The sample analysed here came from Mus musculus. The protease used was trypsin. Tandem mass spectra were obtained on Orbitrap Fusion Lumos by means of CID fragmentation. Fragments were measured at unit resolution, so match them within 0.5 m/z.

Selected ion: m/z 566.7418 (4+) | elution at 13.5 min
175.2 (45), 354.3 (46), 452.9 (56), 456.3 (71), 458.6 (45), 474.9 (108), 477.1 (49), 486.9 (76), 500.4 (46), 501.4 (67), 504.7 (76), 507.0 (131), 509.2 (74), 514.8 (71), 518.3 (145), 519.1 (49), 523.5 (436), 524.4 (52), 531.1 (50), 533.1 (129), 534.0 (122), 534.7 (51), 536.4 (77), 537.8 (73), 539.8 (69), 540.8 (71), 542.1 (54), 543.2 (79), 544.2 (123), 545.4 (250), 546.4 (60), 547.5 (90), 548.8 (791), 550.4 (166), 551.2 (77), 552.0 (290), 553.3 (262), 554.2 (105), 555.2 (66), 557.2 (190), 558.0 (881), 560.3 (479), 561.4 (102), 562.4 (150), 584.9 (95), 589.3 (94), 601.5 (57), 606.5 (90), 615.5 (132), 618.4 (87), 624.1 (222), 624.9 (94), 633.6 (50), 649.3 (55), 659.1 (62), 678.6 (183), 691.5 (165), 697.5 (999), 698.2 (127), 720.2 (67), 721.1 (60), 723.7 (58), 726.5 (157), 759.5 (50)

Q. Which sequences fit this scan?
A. SSGYSQHGSGSGHSSGYGQHGSR 0.99

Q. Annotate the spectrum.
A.
mz,ion
456.3,y4
474.9,b10 2+ or y9 2+
518.3,b11 2+ or y10 2+
562.4,prec-H2O 4+
606.5,b13-H2O 2+ or y12-H2O 2+
615.5,y12 2+ or b13 2+
678.6,y20 3+ or y14-H2O 2+
697.5,y21 3+ or b22 3+
726.5,y22 3+
759.5,y16 2+

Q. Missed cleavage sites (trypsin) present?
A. Missed sites: 0.

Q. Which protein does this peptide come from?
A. Hornerin (HRNR, Q86YZ3, Homo sapiens), residues 241 to 263.

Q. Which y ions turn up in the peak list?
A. y4, y16 and y22.